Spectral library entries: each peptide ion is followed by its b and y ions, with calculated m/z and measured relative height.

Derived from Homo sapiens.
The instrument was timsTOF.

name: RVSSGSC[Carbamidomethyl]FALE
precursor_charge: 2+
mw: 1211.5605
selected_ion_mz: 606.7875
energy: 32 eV
mass: [343.2088, 430.2408, 487.2623, 574.2944, 639.2807, 726.3127, 734.3250, 783.3342, 881.3934, 952.4305, 1065.5146]
intensity: [48, 39, 61, 6, 42, 51, 83, 68, 100, 60, 18]
ion: ["b3", "b4", "b5", "b6", "y5", "y6", "b7", "y7", "b8", "b9", "b10"]

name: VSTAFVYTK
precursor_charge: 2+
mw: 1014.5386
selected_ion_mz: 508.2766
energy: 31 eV
mass: [411.2238, 506.2609, 510.2922, 605.3293, 829.4454, 916.4775]
intensity: [29, 34, 34, 26, 53, 100]
ion: ["y3", "b5", "y4", "b6", "y7", "y8"]

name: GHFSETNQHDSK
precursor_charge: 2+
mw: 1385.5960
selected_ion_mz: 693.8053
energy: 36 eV
mass: [342.1561, 486.2307, 728.3322, 829.3799, 901.3799, 1045.4545, 1192.5229]
intensity: [100, 79, 76, 35, 43, 67, 31]
ion: ["b3", "y4", "y6", "y7", "b8", "y9", "y10"]

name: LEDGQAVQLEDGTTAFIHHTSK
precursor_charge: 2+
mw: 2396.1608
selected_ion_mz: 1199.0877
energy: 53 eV
mass: [713.3464, 722.3944, 1083.5317, 1142.5953, 1198.5586, 1199.6167]
intensity: [78, 47, 100, 20, 84, 49]
ion: ["b7", "y6", "b10", "y10", "b11", "y11"]

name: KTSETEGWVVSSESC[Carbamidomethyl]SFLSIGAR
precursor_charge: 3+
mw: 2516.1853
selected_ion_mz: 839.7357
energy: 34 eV
mass: [303.1775, 416.2616, 503.2936, 602.7958, 616.3777, 657.3113, 676.3148, 700.8274, 733.3363, 750.3616, 763.4461, 834.3645, 850.4781, 877.8805, 919.4156, 921.4462, 951.4147, 985.9675, 1010.5088, 1018.4840, 1036.4913, 1097.5408, 1117.5524, 1136.5255, 1204.5845, 1400.6475]
intensity: [59, 42, 37, 33, 27, 38, 23, 100, 24, 23, 40, 19, 38, 42, 12, 30, 42, 32, 49, 24, 41, 36, 31, 25, 35, 19]
ion: ["y3", "y4", "y5", "b11++", "y6", "y12++", "b6", "y13++", "b7", "y14++", "y7", "b15++", "y8", "b16++", "b8", "y17++", "b17++", "y18++", "y9", "b9", "y19++", "y10", "b10", "b21++", "b11", "y13"]

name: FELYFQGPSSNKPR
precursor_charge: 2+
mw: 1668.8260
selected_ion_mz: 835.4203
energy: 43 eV
mass: [272.1717, 277.1183, 390.2024, 514.3096, 553.2657, 601.3416, 688.3737, 700.3341, 785.4265, 828.3926, 842.4479, 970.5065, 1117.5748]
intensity: [38, 52, 94, 31, 34, 32, 61, 62, 31, 58, 56, 100, 25]
ion: ["y2", "b2", "b3", "y4", "b4", "y5", "y6", "b5", "y7", "b6", "y8", "y9", "y10"]

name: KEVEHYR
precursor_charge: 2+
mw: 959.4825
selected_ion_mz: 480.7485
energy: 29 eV
mass: [475.2412, 604.2838, 623.3148, 703.3522, 832.3948]
intensity: [62, 84, 100, 64, 61]
ion: ["y3", "y4", "b5", "y5", "y6"]

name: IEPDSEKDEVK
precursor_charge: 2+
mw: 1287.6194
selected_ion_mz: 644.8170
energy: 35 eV
mass: [375.2238, 747.3883, 834.4203, 914.4102, 949.4473, 1043.4528, 1046.5000]
intensity: [48, 64, 28, 14, 100, 9, 49]
ion: ["y3", "y6", "y7", "b8", "y8", "b9", "y9"]

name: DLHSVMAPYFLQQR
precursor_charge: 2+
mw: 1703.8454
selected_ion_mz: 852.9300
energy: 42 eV
mass: [366.1772, 453.2092, 552.2776, 683.3181, 854.4519, 951.5047, 1022.5418, 1153.5823, 1252.6506, 1339.6827]
intensity: [67, 87, 100, 75, 70, 28, 90, 50, 63, 64]
ion: ["b3", "b4", "b5", "b6", "y6", "y7", "y8", "y9", "y10", "y11"]

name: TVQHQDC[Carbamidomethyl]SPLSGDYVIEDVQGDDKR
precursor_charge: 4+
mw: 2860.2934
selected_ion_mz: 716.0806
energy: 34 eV
mass: [418.2408, 435.1822, 466.2408, 527.2245, 583.7666, 587.7886, 590.2892, 594.2994, 637.3228, 709.3264, 718.3478, 718.8544, 776.3679, 804.8787, 817.4163, 844.3727, 848.3947, 869.3571, 904.9367, 932.4432, 953.4631, 956.3890, 996.9791, 1061.4858, 1174.5698]
intensity: [21, 60, 34, 32, 46, 19, 32, 34, 39, 80, 79, 46, 54, 58, 56, 78, 74, 44, 40, 39, 90, 100, 62, 14, 20]
ion: ["y3", "b7++", "b4", "b9++", "b10++", "y10++", "y5", "b5", "y11++", "b6", "y6", "y12++", "y13++", "y14++", "y7", "b15++", "y15++", "b7", "y16++", "y8", "y17++", "b8", "y18++", "y9", "y10"]

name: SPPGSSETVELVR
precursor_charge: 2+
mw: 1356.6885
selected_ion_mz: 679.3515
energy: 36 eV
mass: [185.0921, 615.3824, 642.2729, 716.4301, 932.5048, 1076.5582, 1173.6110]
intensity: [68, 60, 48, 61, 21, 61, 100]
ion: ["b2", "y5", "b7", "y6", "y8", "y10", "y11"]